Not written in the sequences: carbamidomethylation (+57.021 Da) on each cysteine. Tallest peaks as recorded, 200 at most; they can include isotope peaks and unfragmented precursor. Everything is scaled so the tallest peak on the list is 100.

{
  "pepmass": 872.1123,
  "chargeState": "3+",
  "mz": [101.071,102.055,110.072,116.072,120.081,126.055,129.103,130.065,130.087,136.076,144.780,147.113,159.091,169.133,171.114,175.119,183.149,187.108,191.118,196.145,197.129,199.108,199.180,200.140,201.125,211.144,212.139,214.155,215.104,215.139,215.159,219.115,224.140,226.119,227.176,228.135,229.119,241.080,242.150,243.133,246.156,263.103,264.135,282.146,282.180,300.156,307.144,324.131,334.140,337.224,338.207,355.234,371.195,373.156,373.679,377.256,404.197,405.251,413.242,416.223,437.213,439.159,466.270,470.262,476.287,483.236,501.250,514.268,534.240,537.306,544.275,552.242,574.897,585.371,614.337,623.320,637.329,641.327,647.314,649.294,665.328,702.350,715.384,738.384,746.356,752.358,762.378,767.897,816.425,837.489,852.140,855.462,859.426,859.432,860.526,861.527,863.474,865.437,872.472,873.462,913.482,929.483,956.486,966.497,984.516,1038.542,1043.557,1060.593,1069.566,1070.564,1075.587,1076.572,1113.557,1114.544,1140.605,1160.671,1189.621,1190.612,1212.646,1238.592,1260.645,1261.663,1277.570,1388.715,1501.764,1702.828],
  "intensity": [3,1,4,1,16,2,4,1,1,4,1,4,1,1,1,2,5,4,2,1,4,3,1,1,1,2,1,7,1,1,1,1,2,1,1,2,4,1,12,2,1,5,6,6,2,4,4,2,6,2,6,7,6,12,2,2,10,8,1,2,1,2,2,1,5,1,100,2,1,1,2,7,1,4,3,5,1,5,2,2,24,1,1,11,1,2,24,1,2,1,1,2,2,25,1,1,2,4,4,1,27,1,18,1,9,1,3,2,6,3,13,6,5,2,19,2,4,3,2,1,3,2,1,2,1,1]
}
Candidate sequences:
1. LDGHELPPPIAFDVEAPTTLPPCK, very strong
PTMs: only the fixed ones
Matched intensity: 68%
Protein: Nuclear RNA export factor 1 (NXF1, Q9UBU9)
Protein positions: 351-374
Organism: Homo sapiens
Precursor neutral mass: 2613.315 Da
Order not shown by the fragments: L1-D2, G3-E5, F12-V14
Labelled peaks:
* 147.11 = y1
* 307.14 = y2
* 404.20 = y3
* 501.25 = y4
* 614.34 = y5
* 715.38 = y6
* 816.43 = y7
* 913.48 = y8
* 984.52 = y9
* 1113.56 = y10
* 229.12 = b2
* 552.24 = b5
* 665.33 = b6
* 762.38 = b7
* 859.43 = b8
* 956.49 = b9
* 1069.57 = b10
* 1140.61 = b11
* 1501.76 = b14
* 129.10 = y1-H2O
* 130.09 = y1-NH3
* 483.24 = y4-H2O
* 647.31 = b6-H2O
* 201.13 = a2
* 637.33 = a6
* 171.11 = int(PT-CO)
* 183.15 = int(LP-CO)
* 187.11 = int(DV-CO)
* 191.12 = int(AF-CO)
* 197.13 = int(TL-H2O)
* 199.11 = int(PT)
* 211.14 = int(LP)
* 215.10 = int(DV)
* 215.14 = int(TL)
* 219.12 = int(AF)
* 243.13 = int(EL)
* 263.10 = int(FD)
* 282.15 = int(VEA-H2O)
* 282.18 = int(PIA)
* 300.16 = int(VEA)
* 324.13 = int(GHE)
* 334.14 = int(AFD)
* 371.20 = int(APTT)
* 405.25 = int(LPPP)
* 413.24 = int(PTTL)
* 437.21 = int(GHEL)
* 439.16 = int(DGHE)
* 476.29 = int(PPPIA)
* 544.28 = int(PIAFD)
* 641.33 = int(PPIAFD)
* 102.06 = immonium E
* 110.07 = immonium H
* 120.08 = immonium F
* 1070.56 = b10 isotope

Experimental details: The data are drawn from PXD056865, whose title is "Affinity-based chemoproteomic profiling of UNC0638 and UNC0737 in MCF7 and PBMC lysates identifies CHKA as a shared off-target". Taxon: Homo sapiens. Recorded for this sample: strain: MCF7; material: whole cell lysate; extract: affinity pull-down on immobilised UNC0965 (biotinylated UNC0638). Proteolysis: trypsin. Spectra from Q Exactive. Fragments with a clear isotope pattern were recalculated as singly charged ions.